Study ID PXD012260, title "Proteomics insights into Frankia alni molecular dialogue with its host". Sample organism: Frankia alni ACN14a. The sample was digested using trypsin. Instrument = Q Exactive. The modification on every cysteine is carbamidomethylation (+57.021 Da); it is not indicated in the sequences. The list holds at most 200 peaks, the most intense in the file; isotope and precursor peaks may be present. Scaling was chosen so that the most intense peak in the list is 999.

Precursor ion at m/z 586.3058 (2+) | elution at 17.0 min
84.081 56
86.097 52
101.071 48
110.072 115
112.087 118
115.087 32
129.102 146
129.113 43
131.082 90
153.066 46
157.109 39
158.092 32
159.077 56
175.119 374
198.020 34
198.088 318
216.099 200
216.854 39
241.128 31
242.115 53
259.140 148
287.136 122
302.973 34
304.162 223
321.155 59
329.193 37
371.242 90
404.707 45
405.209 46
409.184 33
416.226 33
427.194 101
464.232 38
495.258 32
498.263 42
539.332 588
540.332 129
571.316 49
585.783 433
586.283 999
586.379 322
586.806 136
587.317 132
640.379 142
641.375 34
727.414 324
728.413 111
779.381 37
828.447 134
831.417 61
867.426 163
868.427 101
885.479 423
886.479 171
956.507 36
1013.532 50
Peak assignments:
ion	m/z
y1 +R	175.119
y3 +PV	371.242
y5 +PA	539.332
y6 +T	640.379
y7 +S	727.414
y8 +T	828.447
y9 +G	885.479
y10 +A	956.507
y11 +G	1013.532
b2 +AS	159.077
b3 +G	216.099
b4 +A	287.136
y1-H2O	157.109
y1-NH3	158.092
y11-H2O++	498.263
b3-H2O	198.088
b6-H2O	427.194
a2	131.082
a4	259.140
imm(R-NH3)	112.087
imm(R)	129.113
y5 isotope	540.332
y7 isotope	728.413
y9 isotope	886.479
Proposed peptide: ASGAGTSTPAPVR, 0.99
Formula: C48H82N16O18
Calculated monoisotopic mass: 1170.5993 Da
Precursor error: -1.9 ppm
Share of listed intensity explained: 51%
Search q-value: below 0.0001
From protein: Dihydrolipoamide acetyltransferase component of pyruvate dehydrogenase complex (sucB, Q0RFF3)
Protein positions: 251-263
Species: Frankia alni
Observed mass: 1170.597 Da